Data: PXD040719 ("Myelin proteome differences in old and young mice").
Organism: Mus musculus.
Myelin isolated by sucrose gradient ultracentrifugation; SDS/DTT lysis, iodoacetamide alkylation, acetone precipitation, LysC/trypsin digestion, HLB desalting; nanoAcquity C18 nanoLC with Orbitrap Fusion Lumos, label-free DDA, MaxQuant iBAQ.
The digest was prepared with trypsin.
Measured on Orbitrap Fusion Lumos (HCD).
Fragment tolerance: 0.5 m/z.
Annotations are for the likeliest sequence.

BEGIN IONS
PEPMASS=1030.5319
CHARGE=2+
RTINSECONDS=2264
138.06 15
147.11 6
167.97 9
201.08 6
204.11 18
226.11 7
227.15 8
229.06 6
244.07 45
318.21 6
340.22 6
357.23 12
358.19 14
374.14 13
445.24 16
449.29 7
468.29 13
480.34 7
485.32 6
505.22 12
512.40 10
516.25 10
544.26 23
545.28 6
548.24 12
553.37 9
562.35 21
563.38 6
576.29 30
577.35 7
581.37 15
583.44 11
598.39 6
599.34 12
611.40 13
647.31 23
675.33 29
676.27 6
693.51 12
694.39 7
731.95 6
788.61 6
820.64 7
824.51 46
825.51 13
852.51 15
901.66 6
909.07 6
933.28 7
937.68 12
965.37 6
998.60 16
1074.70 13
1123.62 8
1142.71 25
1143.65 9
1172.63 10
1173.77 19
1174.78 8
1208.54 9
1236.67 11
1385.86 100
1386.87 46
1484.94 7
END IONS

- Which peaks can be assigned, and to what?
  147.11 y1 +K; 244.07 y2 +P; 357.23 y3 +L; 485.32 y4 +Q; 598.39 y5 +L; 824.51 y7 +PE; 937.68 y8 +L; 1074.70 y9 +H; 1173.77 y10 +V; 1385.86 y12 +PD; 693.51 y12 2+; 1484.94 y13 +V; 229.06 b2 +MP; 358.19 b3 +E; 505.22 b4 +M[Oxidation]; 576.29 b5 +A; 675.33 b6 +V; 1123.62 b10; 562.35 b10 2+; 1236.67 b11 +L; 731.95 b13 2+ +PE; 788.61 b14 2+ +L; 909.07 b16 2+ +QL; 226.11 y2-H2O; 227.15 y2-NH3; 468.29 y4-NH3; 581.37 y5-NH3; 340.22 b3-H2O; 201.08 a2; 548.24 a5; 647.31 a6; 577.35 b5 iso1; 676.27 b6 iso1; 825.51 y7 iso1; 1174.78 y10 iso1; 1386.87 y12 iso1

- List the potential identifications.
  MPEM[Oxidation]AVPDVHLPELQLPK
P(correct): 98%